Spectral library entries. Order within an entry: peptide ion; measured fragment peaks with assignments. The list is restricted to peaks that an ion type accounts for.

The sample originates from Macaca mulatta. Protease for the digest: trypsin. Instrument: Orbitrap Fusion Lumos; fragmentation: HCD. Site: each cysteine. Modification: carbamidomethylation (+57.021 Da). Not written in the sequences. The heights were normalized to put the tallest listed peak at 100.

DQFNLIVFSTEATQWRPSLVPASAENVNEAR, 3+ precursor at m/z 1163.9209
244.093 = 27 [b2] / 246.156 = 8 [y2] / 262.119 = 9 [int(FN)] / 375.204 = 6 [y3] / 505.208 = 10 [b4] / 601.259 = 7 [b5-NH3] / 618.290 = 33 [b5] / 702.355 = 7 [y6] /
731.373 = 9 [b6] / 855.457 = 7 [y16++] / 948.497 = 7 [y17++] / 1098.574 = 10 [y20++] / 1157.561 = 24 [y11] / 1213.607 = 9 [y22++] / 1248.625 = 6 [y23-NH3++] / 1257.122 = 26 [y23++] /
1330.658 = 41 [y24++] / 1380.198 = 50 [y25++] / 1380.691 = 100 [y25++ isotope] / 1436.738 = 40 [y26++] / 1493.277 = 7 [y27++] / 1553.776 = 12 [y15] / 1615.328 = 7 [y29-NH3++]
Confidence: 0.99

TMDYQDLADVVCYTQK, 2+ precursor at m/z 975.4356
205.101 = 65 [a2] / 230.115 = 11 [int(TQ)] / 233.096 = 39 [b2] / 244.093 = 22 [int(QD)] / 247.074 = 11 [int(MD)] / 251.103 = 34 [int(DY-CO)] / 258.145 = 15 [y2-NH3] / 275.173 = 11 [y2] /
279.098 = 19 [int(DY)] / 286.139 = 9 [int(ADV)] / 292.130 = 16 [int(YQ)] / 330.117 = 9 [b3-H2O] / 348.123 = 100 [b3] / 376.221 = 51 [y3] / 407.157 = 36 [int(DYQ)] / 425.150 = 8 [int(CYT)] /
483.191 = 20 [a4] / 493.176 = 8 [b4-H2O] / 511.187 = 10 [b4] / 522.184 = 21 [int(DYQD)] / 539.284 = 34 [y4] / 621.237 = 9 [b5-H2O] / 699.315 = 77 [y5] / 754.272 = 16 [b6] /
798.383 = 60 [y6] / 897.450 = 27 [y7] / 1012.477 = 54 [y8] / 1083.516 = 74 [y9] / 1196.599 = 35 [y10] / 1294.607 = 8 [y11-NH3] / 1311.624 = 65 [y11] / 1422.671 = 18 [y12-NH3] /
1439.691 = 14 [y12] / 1440.690 = 15 [y12 isotope] / 1602.739 = 12 [y13] / 1717.766 = 18 [y14]
Confidence: 0.99

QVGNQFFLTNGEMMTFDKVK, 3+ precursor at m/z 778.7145
172.072 = 24 [int(GN)] / 200.139 = 100 [a2] / 211.108 = 24 [b2-NH3] / 228.135 = 26 [b2] / 246.181 = 19 [y2] / 295.145 = 21 [int(FF)] / 374.277 = 31 [y3] / 382.173 = 26 [b4-NH3] /
399.201 = 20 [b4] / 489.302 = 22 [y4] / 509.252 = 31 [b5-H2O] / 510.233 = 68 [b5-NH3] / 527.257 = 19 [b5] / 636.372 = 35 [y5] / 650.310 = 21 [y11++] / 656.317 = 38 [b6-H2O] /
657.306 = 37 [b6-NH3] / 674.326 = 24 [b6] / 700.833 = 35 [y12++] / 737.422 = 81 [y6] / 757.373 = 22 [y13++] / 803.383 = 54 [b7-H2O] / 821.388 = 20 [b7] / 830.910 = 28 [y14++] /
868.462 = 73 [y7] / 916.470 = 33 [b8-H2O] / 999.503 = 100 [y8] / 1128.546 = 23 [y9] / 1185.564 = 73 [y10] / 1282.588 = 19 [y11-NH3] / 1299.605 = 79 [y11] / 1400.656 = 77 [y12] /
1513.737 = 31 [y13] / 1660.798 = 20 [y14]
Confidence: 0.99